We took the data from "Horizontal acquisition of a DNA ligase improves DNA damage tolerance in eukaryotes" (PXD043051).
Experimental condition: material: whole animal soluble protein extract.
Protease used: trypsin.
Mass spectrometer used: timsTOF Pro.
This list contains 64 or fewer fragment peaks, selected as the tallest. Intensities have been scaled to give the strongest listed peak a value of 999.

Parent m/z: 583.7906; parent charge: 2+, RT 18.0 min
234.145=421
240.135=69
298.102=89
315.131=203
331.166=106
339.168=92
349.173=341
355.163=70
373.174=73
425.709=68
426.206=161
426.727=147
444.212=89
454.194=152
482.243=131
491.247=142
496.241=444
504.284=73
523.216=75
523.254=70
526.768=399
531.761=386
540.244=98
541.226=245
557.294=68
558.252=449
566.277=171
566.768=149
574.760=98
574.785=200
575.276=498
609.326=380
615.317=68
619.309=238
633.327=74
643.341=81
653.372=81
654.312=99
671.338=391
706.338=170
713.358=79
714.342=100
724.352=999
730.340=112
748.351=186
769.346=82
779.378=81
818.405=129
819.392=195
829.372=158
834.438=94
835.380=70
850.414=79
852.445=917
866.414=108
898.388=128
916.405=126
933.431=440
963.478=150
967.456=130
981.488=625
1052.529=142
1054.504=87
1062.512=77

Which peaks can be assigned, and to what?
234.145 → y2
349.173 → y3
496.241 → y4
609.326 → y5
724.352 → y6
852.445 → y7
426.727 → y7++
981.488 → y8
491.247 → y8++
1052.529 → y9
526.768 → y9++
315.131 → b3
558.252 → b5
671.338 → b6
818.405 → b7
933.431 → b8
706.338 → y6-H2O
834.438 → y7-H2O
963.478 → y8-H2O
482.243 → y8-H2O++
298.102 → b3-NH3
540.244 → b5-H2O
541.226 → b5-NH3
654.312 → b6-NH3
916.405 → b8-NH3
643.341 → a6
574.785 → precursor-H2O++
575.276 → precursor-NH3++
355.163 → int(EKD-H2O)
373.174 → int(EKD)
444.212 → int(AEKD)
504.284 → int(KDIF)

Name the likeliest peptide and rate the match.
* NAEKDIFDSK (prob. 99%)

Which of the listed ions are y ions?
y2, y3, y4, y5, y6, y7, y8 and y9.